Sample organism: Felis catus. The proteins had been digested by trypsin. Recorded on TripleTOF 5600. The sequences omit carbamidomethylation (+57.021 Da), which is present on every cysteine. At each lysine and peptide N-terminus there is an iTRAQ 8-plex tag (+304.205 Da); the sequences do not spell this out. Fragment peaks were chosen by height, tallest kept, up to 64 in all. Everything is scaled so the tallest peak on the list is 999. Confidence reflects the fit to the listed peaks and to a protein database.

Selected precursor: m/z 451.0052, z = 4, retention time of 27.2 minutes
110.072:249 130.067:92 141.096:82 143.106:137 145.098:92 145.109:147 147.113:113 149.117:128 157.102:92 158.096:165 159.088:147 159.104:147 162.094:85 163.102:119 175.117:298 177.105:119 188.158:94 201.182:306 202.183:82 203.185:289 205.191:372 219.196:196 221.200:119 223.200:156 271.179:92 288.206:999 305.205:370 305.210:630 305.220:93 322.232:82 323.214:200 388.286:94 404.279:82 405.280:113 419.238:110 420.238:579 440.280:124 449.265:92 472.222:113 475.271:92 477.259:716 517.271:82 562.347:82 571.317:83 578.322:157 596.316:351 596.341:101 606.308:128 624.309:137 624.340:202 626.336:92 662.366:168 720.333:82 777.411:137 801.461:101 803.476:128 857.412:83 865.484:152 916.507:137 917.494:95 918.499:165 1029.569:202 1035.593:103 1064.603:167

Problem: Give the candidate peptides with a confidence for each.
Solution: DGFIDKNDLR (99%)

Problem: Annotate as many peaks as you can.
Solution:
y1 175.12
y2 288.21
y4 517.27
y6 1064.60
b1 420.24
b2 477.26
b3 624.34
y1-NH3 158.10
y2-NH3 271.18
b3-H2O 606.31
a2 449.27
a3 596.34
whole tag 305.21